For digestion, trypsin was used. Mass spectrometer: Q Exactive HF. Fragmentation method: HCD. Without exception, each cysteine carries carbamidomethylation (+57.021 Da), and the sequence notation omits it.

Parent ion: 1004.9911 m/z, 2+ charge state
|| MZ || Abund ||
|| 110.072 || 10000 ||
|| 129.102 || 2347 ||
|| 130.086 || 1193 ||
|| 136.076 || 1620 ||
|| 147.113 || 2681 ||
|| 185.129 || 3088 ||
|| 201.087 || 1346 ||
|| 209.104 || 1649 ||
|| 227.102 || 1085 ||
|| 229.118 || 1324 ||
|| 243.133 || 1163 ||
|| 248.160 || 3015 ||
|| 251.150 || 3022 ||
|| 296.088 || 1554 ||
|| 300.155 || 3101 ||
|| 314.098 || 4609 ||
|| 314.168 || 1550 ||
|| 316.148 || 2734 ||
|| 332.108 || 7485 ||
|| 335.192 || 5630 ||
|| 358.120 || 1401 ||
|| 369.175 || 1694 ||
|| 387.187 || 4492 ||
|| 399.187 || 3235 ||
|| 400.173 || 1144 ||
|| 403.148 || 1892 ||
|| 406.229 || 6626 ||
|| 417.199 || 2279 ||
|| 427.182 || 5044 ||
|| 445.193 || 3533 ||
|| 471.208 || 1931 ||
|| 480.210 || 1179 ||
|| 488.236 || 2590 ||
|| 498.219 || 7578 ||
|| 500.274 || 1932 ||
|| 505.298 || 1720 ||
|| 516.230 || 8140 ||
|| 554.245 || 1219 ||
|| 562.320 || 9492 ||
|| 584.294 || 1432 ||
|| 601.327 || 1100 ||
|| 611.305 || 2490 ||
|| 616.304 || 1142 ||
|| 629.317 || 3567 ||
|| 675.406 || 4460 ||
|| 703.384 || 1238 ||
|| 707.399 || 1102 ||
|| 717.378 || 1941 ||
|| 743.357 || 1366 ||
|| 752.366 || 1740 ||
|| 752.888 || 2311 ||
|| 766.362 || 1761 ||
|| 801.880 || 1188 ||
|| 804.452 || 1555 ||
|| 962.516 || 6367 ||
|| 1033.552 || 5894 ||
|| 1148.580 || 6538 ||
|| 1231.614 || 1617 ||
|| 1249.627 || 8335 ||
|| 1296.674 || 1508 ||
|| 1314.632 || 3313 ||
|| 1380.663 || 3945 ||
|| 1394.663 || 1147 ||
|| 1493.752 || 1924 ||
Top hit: ESDLALMTN[Deamidated]AGTEIGVASTK (0.99)
Precursor error: +0.3 ppm; Intensity explained: 70%; Order not fixed by the main ion series: E1-D3, G11-T12
Ion assignments:
562.320	y6
1249.627	y13
516.230	b5
498.219	b5-H2O
332.108	b3
406.229	y4
1148.580	y12
962.516	y10
1033.552	y11
335.192	y3
427.182	b4-H2O
314.098	b3-H2O
387.187	int. SDLA
675.406	y7
1380.663	y14
629.317	b6
445.193	b4
300.155	int. DLA
185.129	int. LA
248.160	y2
316.148	int. SDL
147.113	y1
488.236	a5
611.305	b6-H2O
129.102	y1-H2O
417.199	a4
1493.752	y15
505.298	y5
1231.614	y13-H2O
804.452	y8
229.118	int. DL
130.086	y1-NH3
243.133	int. EI